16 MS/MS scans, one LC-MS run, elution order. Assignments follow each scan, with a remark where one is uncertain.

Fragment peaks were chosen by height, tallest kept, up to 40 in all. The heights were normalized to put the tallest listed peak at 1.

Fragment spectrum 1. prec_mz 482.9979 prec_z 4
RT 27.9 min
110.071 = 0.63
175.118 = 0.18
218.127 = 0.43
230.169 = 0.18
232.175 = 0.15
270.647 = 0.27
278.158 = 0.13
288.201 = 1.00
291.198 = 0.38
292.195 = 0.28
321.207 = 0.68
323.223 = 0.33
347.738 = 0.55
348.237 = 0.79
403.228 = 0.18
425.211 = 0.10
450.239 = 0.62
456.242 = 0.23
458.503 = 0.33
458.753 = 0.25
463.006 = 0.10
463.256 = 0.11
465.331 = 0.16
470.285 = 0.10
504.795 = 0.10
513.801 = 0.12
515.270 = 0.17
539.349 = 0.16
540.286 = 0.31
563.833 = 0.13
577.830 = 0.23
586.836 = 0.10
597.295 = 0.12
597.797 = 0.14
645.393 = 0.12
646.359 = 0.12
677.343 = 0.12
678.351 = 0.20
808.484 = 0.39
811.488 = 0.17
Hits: {"(tmtpro)-RQPSIAS(ph)QHHDIR": "45%", "(tmtpro)-RQPS(ph)IASQHHDIR": "45%"}
These differ only in where the modification sits.
Assigned peaks, taking the likeliest candidate: 175.118 -> y1 | 288.201 -> y2 | 403.228 -> y3 | 540.286 -> y4 | 270.647 -> y4²⁺ | 677.343 -> y5 | 470.285 -> b6-H2O²⁺ | 513.801 -> b7-H3PO4²⁺ | 577.830 -> b8-H3PO4²⁺ | 646.359 -> b9-H3PO4²⁺ | 458.503 -> precursor-H3PO4⁴⁺ | 110.071 -> immonium H | 458.753 -> precursor-H3PO4⁴⁺ 13C

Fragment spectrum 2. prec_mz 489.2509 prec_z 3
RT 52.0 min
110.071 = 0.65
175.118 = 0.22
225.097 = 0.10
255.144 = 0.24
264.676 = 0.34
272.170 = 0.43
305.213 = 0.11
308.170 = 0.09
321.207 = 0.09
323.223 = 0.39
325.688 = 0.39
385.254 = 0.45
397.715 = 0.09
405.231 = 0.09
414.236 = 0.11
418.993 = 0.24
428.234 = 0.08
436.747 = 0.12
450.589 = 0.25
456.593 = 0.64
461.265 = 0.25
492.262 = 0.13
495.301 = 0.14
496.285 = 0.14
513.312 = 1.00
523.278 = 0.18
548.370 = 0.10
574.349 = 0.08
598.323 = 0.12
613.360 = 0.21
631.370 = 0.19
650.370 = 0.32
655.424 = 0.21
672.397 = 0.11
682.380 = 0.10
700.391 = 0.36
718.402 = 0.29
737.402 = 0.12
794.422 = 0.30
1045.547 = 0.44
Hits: {"(tmtpro)-S(ph)SLGSHQLPR": "55%", "(tmtpro)-SS(ph)LGSHQLPR": "45%"}
These differ only in where the modification sits.
Assigned peaks, taking the likeliest candidate: 175.118 -> y1 | 272.170 -> y2 | 385.254 -> y3 | 513.312 -> y4 | 650.370 -> y5 | 325.688 -> y5²⁺ | 737.402 -> y6 | 794.422 -> y7 | 397.715 -> y7²⁺ | 255.144 -> y2-NH3 | 495.301 -> y4-H2O | 496.285 -> y4-NH3 | 461.265 -> b2-H3PO4 | 574.349 -> b3-H3PO4 | 631.370 -> b4-H3PO4 | 718.402 -> b5-H3PO4 | 428.234 -> b6-H3PO4²⁺ | 492.262 -> b7-H3PO4²⁺ | 456.593 -> precursor-H3PO4³⁺ | 225.097 -> internal SH | 110.071 -> immonium H | 305.213 -> cleaved tag

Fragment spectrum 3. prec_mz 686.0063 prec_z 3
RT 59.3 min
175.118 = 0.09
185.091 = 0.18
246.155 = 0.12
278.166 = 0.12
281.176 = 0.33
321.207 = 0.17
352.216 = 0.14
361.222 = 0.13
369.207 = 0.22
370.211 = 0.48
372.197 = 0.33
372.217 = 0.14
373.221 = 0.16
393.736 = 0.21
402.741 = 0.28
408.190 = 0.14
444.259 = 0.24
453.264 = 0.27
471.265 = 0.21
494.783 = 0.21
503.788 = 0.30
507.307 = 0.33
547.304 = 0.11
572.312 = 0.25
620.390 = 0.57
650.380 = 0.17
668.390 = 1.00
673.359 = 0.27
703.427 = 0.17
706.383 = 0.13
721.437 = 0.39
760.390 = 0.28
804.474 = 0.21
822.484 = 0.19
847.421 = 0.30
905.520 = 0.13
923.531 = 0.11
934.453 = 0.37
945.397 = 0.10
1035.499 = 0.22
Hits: {"(tmtpro)-TTITTTTSSSTTVGS(ph)AR": "98%"}
Error: -4.2 ppm; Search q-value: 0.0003
Assigned peaks: 175.118 -> y1 | 246.155 -> y2 | 945.397 -> y9 | 507.307 -> b2 | 620.390 -> b3 | 721.437 -> b4 | 822.484 -> b5 | 923.531 -> b6 | 372.197 -> y4-H3PO4 | 471.265 -> y5-H3PO4 | 572.312 -> y6-H3PO4 | 673.359 -> y7-H3PO4 | 760.390 -> y8-H3PO4 | 847.421 -> y9-H3PO4 | 934.453 -> y10-H3PO4 | 1035.499 -> y11-H3PO4 | 703.427 -> b4-H2O | 804.474 -> b5-H2O | 905.520 -> b6-H2O

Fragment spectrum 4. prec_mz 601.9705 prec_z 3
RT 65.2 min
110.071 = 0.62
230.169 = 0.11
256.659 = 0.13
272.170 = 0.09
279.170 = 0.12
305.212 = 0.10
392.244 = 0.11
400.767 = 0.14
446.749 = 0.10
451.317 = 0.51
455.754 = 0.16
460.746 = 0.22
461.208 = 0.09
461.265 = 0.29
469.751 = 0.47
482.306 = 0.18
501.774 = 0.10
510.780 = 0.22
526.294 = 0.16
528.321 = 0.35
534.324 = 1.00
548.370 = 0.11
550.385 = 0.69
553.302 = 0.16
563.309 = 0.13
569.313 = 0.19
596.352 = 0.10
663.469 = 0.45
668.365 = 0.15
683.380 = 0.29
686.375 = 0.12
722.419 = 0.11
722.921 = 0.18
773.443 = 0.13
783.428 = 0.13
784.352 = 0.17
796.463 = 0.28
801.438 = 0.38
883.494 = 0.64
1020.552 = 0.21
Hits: {"(tmtpro)-SS(ph)PQHSLSNPLPR": "98%"}
Error: -5.8 ppm; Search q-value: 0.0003
Assigned peaks: 272.170 -> y2 | 482.306 -> y4 | 596.352 -> y5 | 683.380 -> y6 | 796.463 -> y7 | 883.494 -> y8 | 1020.552 -> y9 | 510.780 -> y9²⁺ | 392.244 -> b1 | 784.352 -> b4 | 461.208 -> b5²⁺ | 501.774 -> y9-H2O²⁺ | 461.265 -> b2-H3PO4 | 686.375 -> b4-H3PO4 | 569.313 -> precursor-H3PO4³⁺ | 110.071 -> immonium H | 305.212 -> cleaved tag

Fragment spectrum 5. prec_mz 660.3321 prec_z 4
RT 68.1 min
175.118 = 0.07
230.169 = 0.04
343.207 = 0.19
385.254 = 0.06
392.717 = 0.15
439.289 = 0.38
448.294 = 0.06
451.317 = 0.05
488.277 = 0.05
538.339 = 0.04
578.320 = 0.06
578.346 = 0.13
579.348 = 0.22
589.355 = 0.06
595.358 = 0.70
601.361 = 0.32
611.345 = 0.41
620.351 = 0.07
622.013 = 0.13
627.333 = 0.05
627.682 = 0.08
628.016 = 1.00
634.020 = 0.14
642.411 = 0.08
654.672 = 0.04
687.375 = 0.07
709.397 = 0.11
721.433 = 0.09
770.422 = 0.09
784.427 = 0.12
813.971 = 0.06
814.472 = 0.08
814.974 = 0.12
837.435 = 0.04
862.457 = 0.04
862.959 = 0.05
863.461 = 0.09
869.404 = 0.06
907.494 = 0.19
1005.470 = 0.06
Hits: {"(tmtpro)-TLSS(ph)PSNRPSGEASVPPTSAVGR": "25%", "(tmtpro)-TLS(ph)SPSNRPSGEASVPPTSAVGR": "10%", "(tmtpro)-T(ph)LSSPSNRPSGEASVPPTSAVGR": "5%"}
These differ only in where the modification sits.
Assigned peaks, taking the likeliest candidate: 175.118 -> y1 | 687.375 -> y7 | 784.427 -> y8 | 392.717 -> y8²⁺ | 869.404 -> b14-H2O²⁺

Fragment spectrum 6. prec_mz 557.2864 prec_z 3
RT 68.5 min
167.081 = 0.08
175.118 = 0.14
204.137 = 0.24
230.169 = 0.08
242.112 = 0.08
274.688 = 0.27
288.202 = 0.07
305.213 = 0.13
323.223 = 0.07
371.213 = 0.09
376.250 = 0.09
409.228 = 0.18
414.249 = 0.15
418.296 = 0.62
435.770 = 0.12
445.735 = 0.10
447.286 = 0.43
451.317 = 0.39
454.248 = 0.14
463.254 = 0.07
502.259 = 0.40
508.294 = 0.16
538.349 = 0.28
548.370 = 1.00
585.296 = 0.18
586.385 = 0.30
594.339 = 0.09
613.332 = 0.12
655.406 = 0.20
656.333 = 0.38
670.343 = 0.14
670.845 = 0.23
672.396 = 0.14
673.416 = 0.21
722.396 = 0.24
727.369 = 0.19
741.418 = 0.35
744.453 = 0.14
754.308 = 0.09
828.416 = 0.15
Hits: {"(tmtpro)-LPASATAAT(ph)PTER": "98%"}
Error: -2.1 ppm; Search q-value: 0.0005
Assigned peaks: 175.118 -> y1 | 502.259 -> y4 | 754.308 -> y6 | 418.296 -> b1 | 586.385 -> b3 | 673.416 -> b4 | 744.453 -> b5 | 585.296 -> y5-H3PO4 | 656.333 -> y6-H3PO4 | 727.369 -> y7-H3PO4 | 828.416 -> y8-H3PO4 | 655.406 -> b4-H2O | 305.213 -> cleaved tag

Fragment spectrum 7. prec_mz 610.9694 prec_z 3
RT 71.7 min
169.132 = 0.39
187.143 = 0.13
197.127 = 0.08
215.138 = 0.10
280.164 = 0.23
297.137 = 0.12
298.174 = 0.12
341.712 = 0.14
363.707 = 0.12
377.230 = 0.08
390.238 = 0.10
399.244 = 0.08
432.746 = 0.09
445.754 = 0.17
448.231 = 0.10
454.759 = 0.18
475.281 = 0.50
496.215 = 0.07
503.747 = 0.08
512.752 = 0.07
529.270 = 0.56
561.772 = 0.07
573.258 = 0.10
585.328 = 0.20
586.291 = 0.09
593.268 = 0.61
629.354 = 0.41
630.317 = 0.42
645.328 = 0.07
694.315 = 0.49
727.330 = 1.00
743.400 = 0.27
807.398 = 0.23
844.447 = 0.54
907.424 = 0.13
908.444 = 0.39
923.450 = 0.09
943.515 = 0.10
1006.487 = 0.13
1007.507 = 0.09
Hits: {"(tmtpro)-TS(ph)PGPVTITPSSM(ox)R": "90%", "(tmtpro)-T(ph)SPGPVTITPSSM(ox)R": "10%"}
These differ only in where the modification sits.
Error: -3.0 ppm; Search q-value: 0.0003
Assigned peaks, taking the likeliest candidate: 496.215 -> y4 | 593.268 -> y5 | 297.137 -> y5²⁺ | 694.315 -> y6 | 807.398 -> y7 | 908.444 -> y8 | 1007.507 -> y9 | 573.258 -> b2 | 727.330 -> b4 | 923.450 -> b6 | 529.270 -> y5-CH4SO | 630.317 -> y6-CH4SO | 743.400 -> y7-CH4SO | 844.447 -> y8-CH4SO | 943.515 -> y9-CH4SO | 475.281 -> b2-H3PO4 | 629.354 -> b4-H3PO4 | 1006.487 -> b7-H2O | 169.132 -> internal PV-CO | 187.143 -> internal TI-CO | 197.127 -> internal PV | 215.138 -> internal TI | 280.164 -> internal PVT-H2O | 298.174 -> internal PVT

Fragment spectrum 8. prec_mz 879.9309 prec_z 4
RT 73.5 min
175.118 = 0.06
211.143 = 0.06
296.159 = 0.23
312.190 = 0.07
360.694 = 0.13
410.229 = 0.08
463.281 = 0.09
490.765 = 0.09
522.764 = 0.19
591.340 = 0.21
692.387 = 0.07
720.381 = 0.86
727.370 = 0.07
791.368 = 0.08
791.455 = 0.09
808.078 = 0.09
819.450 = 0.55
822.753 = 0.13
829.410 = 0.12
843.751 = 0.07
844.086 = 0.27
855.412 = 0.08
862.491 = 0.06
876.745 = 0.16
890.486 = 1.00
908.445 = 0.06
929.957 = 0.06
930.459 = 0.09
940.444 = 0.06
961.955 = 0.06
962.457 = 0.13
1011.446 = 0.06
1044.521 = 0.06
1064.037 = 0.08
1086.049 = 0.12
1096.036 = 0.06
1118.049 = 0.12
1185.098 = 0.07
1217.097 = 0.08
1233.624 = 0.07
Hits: {"(tmtpro)-GTQEVAPPTPLTPTSHTANTS(ph)PRPVSGM(ox)ER": "60%", "(tmtpro)-GTQEVAPPTPLTPTS(ph)HTANTSPRPVSGM(ox)ER": "10%"}
These differ only in where the modification sits.
Assigned peaks, taking the likeliest candidate: 175.118 -> y1 | 791.368 -> y7 | 1044.521 -> y9 | 522.764 -> y9²⁺ | 463.281 -> b2 | 591.340 -> b3 | 720.381 -> b4 | 819.450 -> b5 | 890.486 -> b6 | 727.370 -> y7-CH4SO | 490.765 -> y9-CH4SO²⁺ | 961.955 -> y18-H3PO4²⁺ | 692.387 -> a4 | 791.455 -> a5 | 862.491 -> a6 | 211.143 -> internal PL | 296.159 -> internal PPT | 312.190 -> internal TPL | 962.457 -> y18-H3PO4²⁺ 13C

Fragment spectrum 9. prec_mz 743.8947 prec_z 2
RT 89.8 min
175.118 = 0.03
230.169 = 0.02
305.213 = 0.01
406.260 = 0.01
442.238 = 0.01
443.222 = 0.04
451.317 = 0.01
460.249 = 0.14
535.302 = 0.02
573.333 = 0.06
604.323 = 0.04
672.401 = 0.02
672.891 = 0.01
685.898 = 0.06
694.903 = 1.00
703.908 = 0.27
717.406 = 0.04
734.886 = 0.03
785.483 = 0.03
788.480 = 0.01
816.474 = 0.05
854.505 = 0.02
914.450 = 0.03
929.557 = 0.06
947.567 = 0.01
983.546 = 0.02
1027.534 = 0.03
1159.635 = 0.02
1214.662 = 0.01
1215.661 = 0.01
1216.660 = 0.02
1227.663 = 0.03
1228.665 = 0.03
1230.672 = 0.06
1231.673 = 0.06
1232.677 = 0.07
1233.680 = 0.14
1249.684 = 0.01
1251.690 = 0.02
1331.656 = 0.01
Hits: {"(tmtpro)-TES(ph)LVIPSTR": "99%"}
Error: -1.1 ppm; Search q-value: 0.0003
Assigned peaks: 175.118 -> y1 | 460.249 -> y4 | 573.333 -> y5 | 672.401 -> y6 | 785.483 -> y7 | 406.260 -> b1 | 535.302 -> b2 | 914.450 -> b5 | 1027.534 -> b6 | 442.238 -> y4-H2O | 443.222 -> y4-NH3 | 854.505 -> y8-H3PO4 | 983.546 -> y9-H3PO4 | 604.323 -> b3-H3PO4 | 717.406 -> b4-H3PO4 | 816.474 -> b5-H3PO4 | 929.557 -> b6-H3PO4 | 694.903 -> precursor-H3PO4²⁺ | 734.886 -> precursor-H2O²⁺ | 305.213 -> cleaved tag

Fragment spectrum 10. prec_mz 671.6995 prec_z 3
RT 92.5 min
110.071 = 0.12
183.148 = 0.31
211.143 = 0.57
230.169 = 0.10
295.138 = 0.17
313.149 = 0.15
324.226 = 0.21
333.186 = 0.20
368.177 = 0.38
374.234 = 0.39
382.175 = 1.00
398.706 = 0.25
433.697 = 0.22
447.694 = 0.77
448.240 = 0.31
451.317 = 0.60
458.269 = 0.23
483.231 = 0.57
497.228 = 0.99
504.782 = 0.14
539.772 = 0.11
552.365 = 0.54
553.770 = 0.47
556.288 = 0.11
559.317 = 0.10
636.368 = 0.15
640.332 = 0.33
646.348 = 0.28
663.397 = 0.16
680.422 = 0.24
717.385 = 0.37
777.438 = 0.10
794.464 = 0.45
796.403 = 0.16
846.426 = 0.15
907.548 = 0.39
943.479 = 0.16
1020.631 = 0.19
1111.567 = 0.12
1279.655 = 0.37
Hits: {"(tmtpro)-S(ph)PGHMVILNQTK(tmtpro)": "99%"}
Error: -0.4 ppm; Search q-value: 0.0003
Assigned peaks: 451.317 -> y1 | 552.365 -> y2 | 680.422 -> y3 | 794.464 -> y4 | 907.548 -> y5 | 1020.631 -> y6 | 382.175 -> b4²⁺ | 447.694 -> b5²⁺ | 497.228 -> b6²⁺ | 553.770 -> b7²⁺ | 663.397 -> y3-NH3 | 777.438 -> y4-NH3 | 333.186 -> b4-H3PO4²⁺ | 796.403 -> b5-H3PO4 | 398.706 -> b5-H3PO4²⁺ | 448.240 -> b6-H3PO4²⁺ | 504.782 -> b7-H3PO4²⁺ | 110.071 -> immonium H

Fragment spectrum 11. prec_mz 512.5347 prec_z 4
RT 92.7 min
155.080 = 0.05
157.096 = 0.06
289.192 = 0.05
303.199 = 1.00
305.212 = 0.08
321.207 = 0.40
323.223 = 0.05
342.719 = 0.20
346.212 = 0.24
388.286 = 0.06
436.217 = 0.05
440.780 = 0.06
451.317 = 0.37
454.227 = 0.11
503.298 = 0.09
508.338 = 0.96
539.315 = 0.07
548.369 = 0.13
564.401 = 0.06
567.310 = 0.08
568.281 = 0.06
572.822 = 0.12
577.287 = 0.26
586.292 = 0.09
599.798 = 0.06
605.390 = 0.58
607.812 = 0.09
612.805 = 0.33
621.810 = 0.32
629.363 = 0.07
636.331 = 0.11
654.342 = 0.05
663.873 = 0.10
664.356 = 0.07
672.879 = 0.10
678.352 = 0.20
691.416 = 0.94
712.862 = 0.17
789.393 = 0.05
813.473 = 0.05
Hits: {"(tmtpro)-RFT(ph)PPSTALSPGK(tmtpro)": "95%"}
Error: -3.1 ppm; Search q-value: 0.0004
Assigned peaks: 451.317 -> y1 | 508.338 -> y2 | 605.390 -> y3 | 303.199 -> y3²⁺ | 789.393 -> b3 | 586.292 -> b7²⁺ | 621.810 -> b8²⁺ | 678.352 -> b9²⁺ | 691.416 -> b3-H3PO4 | 346.212 -> b3-H3PO4²⁺ | 577.287 -> b7-H2O²⁺ | 572.822 -> b8-H3PO4²⁺ | 612.805 -> b8-H2O²⁺ | 629.363 -> b9-H3PO4²⁺ | 672.879 -> b10-H3PO4²⁺ | 712.862 -> b10-H2O²⁺ | 155.080 -> internal PG | 454.227 -> internal PPSTA | 567.310 -> internal PPSTAL | 305.212 -> cleaved tag

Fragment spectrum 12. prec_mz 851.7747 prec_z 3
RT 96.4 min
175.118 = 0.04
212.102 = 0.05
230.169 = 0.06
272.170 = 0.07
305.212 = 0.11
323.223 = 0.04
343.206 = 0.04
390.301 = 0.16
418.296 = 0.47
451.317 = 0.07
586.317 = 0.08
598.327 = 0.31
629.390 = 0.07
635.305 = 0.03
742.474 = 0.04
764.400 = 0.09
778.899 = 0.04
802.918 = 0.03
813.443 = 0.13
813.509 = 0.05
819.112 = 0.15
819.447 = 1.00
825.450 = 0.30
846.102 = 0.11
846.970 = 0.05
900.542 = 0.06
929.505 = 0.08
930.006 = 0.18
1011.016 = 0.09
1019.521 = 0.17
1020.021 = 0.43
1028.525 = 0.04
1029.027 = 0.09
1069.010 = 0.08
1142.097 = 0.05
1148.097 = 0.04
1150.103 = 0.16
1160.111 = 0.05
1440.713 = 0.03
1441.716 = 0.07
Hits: {"(tmtpro)-LPNLASPSAEGPPRPS(ph)PGTAPR": "98%"}
Error: -2.0 ppm
Assigned peaks: 175.118 -> y1 | 272.170 -> y2 | 343.206 -> y3 | 598.327 -> y6 | 635.305 -> y12²⁺ | 418.296 -> b1 | 629.390 -> b3 | 742.474 -> b4 | 813.509 -> b5 | 900.542 -> b6 | 764.400 -> y8-H3PO4 | 586.317 -> y12-H3PO4²⁺ | 1019.521 -> y21-H3PO4²⁺ | 929.505 -> b16-H3PO4²⁺ | 390.301 -> a1 | 819.112 -> precursor-H3PO4³⁺ | 846.102 -> precursor-NH3³⁺ | 305.212 -> cleaved tag | 930.006 -> b16-H3PO4²⁺ 13C

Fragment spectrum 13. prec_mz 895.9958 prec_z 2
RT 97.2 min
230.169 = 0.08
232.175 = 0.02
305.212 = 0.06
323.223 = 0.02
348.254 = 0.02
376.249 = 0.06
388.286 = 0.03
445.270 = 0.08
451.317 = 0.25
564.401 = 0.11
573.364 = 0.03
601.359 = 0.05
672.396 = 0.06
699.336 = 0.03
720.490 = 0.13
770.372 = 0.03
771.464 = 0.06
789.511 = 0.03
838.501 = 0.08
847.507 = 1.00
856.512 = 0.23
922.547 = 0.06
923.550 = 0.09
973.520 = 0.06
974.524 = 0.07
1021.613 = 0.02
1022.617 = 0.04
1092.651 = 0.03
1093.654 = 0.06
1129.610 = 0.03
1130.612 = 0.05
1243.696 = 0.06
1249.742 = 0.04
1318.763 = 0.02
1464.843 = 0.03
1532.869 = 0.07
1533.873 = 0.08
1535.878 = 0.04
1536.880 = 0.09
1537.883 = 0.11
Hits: {"(tmtpro)-AS(ph)GVAVSDGVIK(tmtpro)": "98%"}
Error: -3.7 ppm; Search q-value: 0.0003
Assigned peaks: 451.317 -> y1 | 564.401 -> y2 | 720.490 -> y4 | 922.547 -> y6 | 1021.613 -> y7 | 1092.651 -> y8 | 376.249 -> b1 | 699.336 -> b4 | 770.372 -> b5 | 445.270 -> b2-H3PO4 | 601.359 -> b4-H3PO4 | 672.396 -> b5-H3PO4 | 771.464 -> b6-H3PO4 | 973.520 -> b8-H3PO4 | 1129.610 -> b10-H3PO4 | 348.254 -> a1 | 305.212 -> cleaved tag

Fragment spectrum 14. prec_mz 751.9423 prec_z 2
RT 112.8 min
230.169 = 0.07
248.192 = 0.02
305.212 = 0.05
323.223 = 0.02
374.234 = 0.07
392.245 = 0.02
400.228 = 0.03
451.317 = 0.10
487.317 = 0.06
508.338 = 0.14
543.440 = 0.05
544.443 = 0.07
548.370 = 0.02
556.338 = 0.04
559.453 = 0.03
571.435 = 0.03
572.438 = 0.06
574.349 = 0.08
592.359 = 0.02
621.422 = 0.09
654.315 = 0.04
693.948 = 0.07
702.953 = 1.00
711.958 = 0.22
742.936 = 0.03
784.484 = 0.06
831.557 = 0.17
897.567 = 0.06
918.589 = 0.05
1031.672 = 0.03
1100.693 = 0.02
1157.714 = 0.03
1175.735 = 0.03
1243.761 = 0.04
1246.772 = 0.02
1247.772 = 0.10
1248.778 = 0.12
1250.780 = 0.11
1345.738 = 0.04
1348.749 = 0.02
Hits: {"(tmtpro)-S(ph)LSPIIGK(tmtpro)": "98%"}
Error: -4.4 ppm; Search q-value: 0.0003
Assigned peaks: 451.317 -> y1 | 508.338 -> y2 | 621.422 -> y3 | 831.557 -> y5 | 918.589 -> y6 | 1031.672 -> y7 | 487.317 -> b2-H3PO4 | 574.349 -> b3-H3PO4 | 654.315 -> b3-H2O | 784.484 -> b5-H3PO4 | 897.567 -> b6-H3PO4 | 702.953 -> precursor-H3PO4²⁺ | 742.936 -> precursor-H2O²⁺ | 305.212 -> cleaved tag

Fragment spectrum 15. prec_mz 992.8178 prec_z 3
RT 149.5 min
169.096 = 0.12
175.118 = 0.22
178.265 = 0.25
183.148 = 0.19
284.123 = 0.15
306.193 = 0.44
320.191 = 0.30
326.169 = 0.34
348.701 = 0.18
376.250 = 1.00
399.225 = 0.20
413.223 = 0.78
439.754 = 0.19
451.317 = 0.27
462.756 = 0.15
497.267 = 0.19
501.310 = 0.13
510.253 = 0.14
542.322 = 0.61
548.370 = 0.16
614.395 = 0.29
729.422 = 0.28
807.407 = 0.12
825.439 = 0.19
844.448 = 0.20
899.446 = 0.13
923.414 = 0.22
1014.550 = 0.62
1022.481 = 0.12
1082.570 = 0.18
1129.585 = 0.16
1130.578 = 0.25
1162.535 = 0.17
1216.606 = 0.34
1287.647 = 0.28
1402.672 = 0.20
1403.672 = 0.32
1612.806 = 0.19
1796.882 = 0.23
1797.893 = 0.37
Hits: {"(tmtpro)-APS(ph)PGEVSAPSPLDASDGLDDLNVLR": "98%"}
Error: -4.5 ppm; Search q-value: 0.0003
Assigned peaks: 175.118 -> y1 | 501.310 -> y4 | 614.395 -> y5 | 729.422 -> y6 | 844.448 -> y7 | 1014.550 -> y9 | 1129.585 -> y10 | 1216.606 -> y11 | 1287.647 -> y12 | 1402.672 -> y13 | 1612.806 -> y15 | 1796.882 -> y17 | 376.250 -> b1 | 923.414 -> b6 | 1022.481 -> b7 | 542.322 -> b3-H3PO4 | 825.439 -> b6-H3PO4 | 1082.570 -> b9-H3PO4 | 1162.535 -> b9-H2O | 169.096 -> internal AP | 284.123 -> internal PGE | 326.169 -> internal PLD | 510.253 -> internal PSPLD | 1403.672 -> y13 13C | 1797.893 -> y17 13C

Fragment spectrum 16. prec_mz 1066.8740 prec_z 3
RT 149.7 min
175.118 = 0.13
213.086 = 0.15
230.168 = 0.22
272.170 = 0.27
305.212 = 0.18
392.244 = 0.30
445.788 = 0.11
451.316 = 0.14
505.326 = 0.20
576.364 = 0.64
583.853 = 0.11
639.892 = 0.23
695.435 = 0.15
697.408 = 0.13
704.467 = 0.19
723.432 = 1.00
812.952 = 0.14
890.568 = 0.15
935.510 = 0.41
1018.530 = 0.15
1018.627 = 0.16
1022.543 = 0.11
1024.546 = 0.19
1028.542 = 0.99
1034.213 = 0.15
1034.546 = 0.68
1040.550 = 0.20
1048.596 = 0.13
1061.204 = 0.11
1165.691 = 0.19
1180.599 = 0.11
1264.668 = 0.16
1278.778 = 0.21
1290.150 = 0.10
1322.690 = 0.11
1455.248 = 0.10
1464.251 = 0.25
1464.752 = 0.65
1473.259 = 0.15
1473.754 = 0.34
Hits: {"(tmtpro)-SLAFPDLSEGSS(ph)TEDLFQSVK(tmtpro)PR": "40%", "(tmtpro)-SLAFPDLSEGS(ph)STEDLFQSVK(tmtpro)PR": "35%", "(tmtpro)-SLAFPDLSEGSST(ph)EDLFQSVK(tmtpro)PR": "20%", "(tmtpro)-SLAFPDLS(ph)EGSSTEDLFQSVK(tmtpro)PR": "5%"}
These differ only in where the modification sits.
Assigned peaks, taking the likeliest candidate: 175.118 -> y1 | 272.170 -> y2 | 704.467 -> y3 | 890.568 -> y5 | 445.788 -> y5²⁺ | 1018.627 -> y6 | 1165.691 -> y7 | 1278.778 -> y8 | 639.892 -> y8²⁺ | 697.408 -> y9²⁺ | 392.244 -> b1 | 505.326 -> b2 | 576.364 -> b3 | 723.432 -> b4 | 935.510 -> b6 | 1048.596 -> b7 | 1264.668 -> b9 | 695.435 -> a4 | 1034.213 -> precursor-H3PO4³⁺ | 1061.204 -> precursor-NH3³⁺ | 213.086 -> internal PD | 305.212 -> cleaved tag

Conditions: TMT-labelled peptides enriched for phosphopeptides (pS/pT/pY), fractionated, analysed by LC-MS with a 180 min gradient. Sample conditions: fraction: 6. Digestion of the proteins employed trypsin. Fragmentation was carried out by HCD.